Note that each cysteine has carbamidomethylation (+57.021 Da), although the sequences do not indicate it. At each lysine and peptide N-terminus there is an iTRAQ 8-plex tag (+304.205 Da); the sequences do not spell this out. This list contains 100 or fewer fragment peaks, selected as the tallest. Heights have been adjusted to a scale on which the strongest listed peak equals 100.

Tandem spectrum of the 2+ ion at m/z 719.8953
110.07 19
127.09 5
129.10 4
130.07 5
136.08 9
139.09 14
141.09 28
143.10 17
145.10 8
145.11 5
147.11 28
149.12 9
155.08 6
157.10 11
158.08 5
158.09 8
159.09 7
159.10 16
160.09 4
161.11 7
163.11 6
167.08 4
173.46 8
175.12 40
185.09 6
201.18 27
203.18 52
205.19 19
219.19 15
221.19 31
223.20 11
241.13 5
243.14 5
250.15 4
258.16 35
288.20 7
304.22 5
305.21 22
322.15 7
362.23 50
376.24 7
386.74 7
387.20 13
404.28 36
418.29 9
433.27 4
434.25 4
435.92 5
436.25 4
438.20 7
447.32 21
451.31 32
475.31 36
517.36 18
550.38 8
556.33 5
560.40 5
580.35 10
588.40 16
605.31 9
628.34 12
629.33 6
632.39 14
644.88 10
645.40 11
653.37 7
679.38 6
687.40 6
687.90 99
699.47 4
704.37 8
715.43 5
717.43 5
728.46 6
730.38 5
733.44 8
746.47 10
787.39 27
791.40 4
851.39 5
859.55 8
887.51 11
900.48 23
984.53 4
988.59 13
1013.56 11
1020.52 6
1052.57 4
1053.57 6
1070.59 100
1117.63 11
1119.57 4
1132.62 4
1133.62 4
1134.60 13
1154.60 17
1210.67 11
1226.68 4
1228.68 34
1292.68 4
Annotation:
y1: 175.12
y2: 322.15
y7: 851.39
b1: 362.23
b2: 475.31
b3: 588.40
b5: 746.47
b6: 859.55
b7: 988.59
b8: 1117.63
y1-NH3: 158.09
y2-CH4SO: 258.16
y3-CH4SO: 387.20
y7-CH4SO: 787.39
b5-H2O: 728.46
a2: 447.32
a3: 560.40
precursor-CH4SO²⁺: 687.90
Putative IDs:
  GLLGTLEEM[Oxidation]R (almost certain, 99%)
PTMs: oxidation on M9
Calculated monoisotopic mass: 1437.7804 Da
Error: -3.0 ppm
Matched intensity: 30%
Bond coverage: 8 of 9
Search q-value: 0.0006
Precursor neutral mass: 1437.776 Da
Stretches of unproven order: G4-T5

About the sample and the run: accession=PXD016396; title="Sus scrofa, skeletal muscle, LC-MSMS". Species sampled: Sus scrofa domesticus. Weaned piglets were fed a control diet (1.31% lysine), a lysine-deficient diet (0.83%), or a lysine-deficient diet followed by rescue with the control level, to test whether satellite cells and the mTORC1 pathway mediate lysine-driven muscle growth. Longissimus dorsi muscle from day 28 was analysed by 8-plex iTRAQ proteomics, with the three diet groups multiplexed in each run. Sample conditions: run type: fraction series; strain: Duroc x Landrace x Large White crossbred; material: longissimus dorsi skeletal muscle; multiplexed diets: control (1.31% lysine), lysine deficiency (0.83% lysine), lysine rescue, pooled reference; fraction: 14. Proteins were proteolysed with trypsin. Acquisition details: instrument Orbitrap Fusion, fragmentation HCD.